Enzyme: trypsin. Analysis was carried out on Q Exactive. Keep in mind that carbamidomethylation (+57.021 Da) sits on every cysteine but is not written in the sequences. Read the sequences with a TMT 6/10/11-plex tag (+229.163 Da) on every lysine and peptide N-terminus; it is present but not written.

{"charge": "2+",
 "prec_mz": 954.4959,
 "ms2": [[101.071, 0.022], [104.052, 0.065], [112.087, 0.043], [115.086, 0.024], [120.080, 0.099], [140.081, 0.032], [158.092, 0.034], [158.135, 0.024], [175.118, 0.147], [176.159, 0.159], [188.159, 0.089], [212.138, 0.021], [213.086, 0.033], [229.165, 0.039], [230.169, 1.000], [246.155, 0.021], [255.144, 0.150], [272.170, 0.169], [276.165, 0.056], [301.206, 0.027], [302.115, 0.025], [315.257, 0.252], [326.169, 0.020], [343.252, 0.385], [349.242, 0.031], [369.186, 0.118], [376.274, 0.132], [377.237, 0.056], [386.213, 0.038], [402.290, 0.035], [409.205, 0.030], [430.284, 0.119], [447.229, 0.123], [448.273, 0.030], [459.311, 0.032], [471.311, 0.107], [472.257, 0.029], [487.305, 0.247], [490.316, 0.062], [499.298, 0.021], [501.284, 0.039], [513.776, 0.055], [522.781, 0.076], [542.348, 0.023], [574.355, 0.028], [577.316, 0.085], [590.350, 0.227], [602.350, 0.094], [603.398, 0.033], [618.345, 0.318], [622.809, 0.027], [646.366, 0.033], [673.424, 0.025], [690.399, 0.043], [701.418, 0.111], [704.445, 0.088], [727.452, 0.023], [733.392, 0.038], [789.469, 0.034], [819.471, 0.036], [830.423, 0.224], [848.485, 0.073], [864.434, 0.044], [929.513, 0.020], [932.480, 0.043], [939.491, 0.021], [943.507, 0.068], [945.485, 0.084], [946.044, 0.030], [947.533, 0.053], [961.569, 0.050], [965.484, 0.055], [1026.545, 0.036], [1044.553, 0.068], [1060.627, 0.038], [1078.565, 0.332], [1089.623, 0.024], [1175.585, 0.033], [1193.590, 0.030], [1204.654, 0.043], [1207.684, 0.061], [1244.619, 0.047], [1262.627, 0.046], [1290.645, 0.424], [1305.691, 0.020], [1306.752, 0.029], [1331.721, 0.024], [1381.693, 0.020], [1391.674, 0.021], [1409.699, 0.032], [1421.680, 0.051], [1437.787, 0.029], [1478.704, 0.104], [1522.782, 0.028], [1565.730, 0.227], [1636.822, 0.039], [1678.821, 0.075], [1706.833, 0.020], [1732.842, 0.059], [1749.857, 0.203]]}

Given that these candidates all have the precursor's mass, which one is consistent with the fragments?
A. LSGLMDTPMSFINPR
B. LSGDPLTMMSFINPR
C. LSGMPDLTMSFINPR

Answer: C
b and y ions that find a matching peak: 19 for A, 19 for B and 26 for C.

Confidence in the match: 0.99
Explained peaks:
- imm M, 104.05
- imm R-NH3, 112.09
- imm F, 120.08
- y1-NH3, 158.09
- y1, 175.12
- PD internal, 213.09
- whole tag, 230.17
- y2-NH3, 255.14
- y2, 272.17
- a1, 315.26
- PDL internal, 326.17
- b1, 343.25
- y3-NH3, 369.19
- y3, 386.21
- a2, 402.29
- b2, 430.28
- a3, 459.31
- b3, 487.31
- y4, 499.30
- a4, 590.35
- b4, 618.35
- y5, 646.37
- y6, 733.39
- b6, 830.42
- y7, 864.43
- b7, 943.51
- precursor-H2O^2, 945.49
- y8, 965.48
- b8-H2O, 1026.55
- b8, 1044.55
- y9, 1078.57
- b9, 1175.59
- y10, 1193.59
- b10-H2O, 1244.62
- b10, 1262.63
- y11, 1290.65
- a11, 1381.69
- b11-H2O, 1391.67
- b11, 1409.70
- y12, 1421.68
- y13, 1478.70
- b12, 1522.78
- y14, 1565.73
- b13, 1636.82